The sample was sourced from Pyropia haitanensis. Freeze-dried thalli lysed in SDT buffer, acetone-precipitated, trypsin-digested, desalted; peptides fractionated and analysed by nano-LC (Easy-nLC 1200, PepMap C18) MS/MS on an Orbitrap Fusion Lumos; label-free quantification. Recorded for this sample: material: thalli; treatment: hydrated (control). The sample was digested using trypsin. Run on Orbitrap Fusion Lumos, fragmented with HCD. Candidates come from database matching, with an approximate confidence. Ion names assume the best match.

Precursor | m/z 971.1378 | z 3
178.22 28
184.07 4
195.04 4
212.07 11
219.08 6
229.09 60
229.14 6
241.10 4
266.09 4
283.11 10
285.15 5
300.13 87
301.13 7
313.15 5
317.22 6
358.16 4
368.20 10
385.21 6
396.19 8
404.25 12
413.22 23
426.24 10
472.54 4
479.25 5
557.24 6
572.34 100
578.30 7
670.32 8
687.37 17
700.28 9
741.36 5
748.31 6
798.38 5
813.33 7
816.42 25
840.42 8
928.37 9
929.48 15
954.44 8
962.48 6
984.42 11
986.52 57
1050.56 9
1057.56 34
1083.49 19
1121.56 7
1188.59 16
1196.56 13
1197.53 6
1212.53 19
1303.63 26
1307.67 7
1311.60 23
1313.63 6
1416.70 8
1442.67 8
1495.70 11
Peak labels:
- y3, 317.22
- y4, 404.25
- y6, 572.34
- y7, 687.37
- y8, 816.42
- y9, 929.48
- y10, 986.52
- y11, 1057.56
- y12, 1188.59
- y13, 1303.63
- y14, 1416.70
- b2, 229.09
- b3, 300.13
- b4, 413.22
- b14, 1495.70
- y5-H2O^2+, 229.14
- b2-NH3, 212.07
- b3-NH3, 283.11
- b4-NH3, 396.19
- b18-H2O^2+, 954.44
- int. PASG, 313.15
- int. PASGI, 426.24
Candidate: NNAIVGNIGHFDNEIDMAGLEDPASGIK
Estimated probability: 0.99
Runners-up: none
Calculated monoisotopic mass: 2910.3818 Da | Mass error: +3.4 ppm | Observed mass: 2910.392 Da | Residues the ladder does not order: V5-E14, P23-A24, G26-K28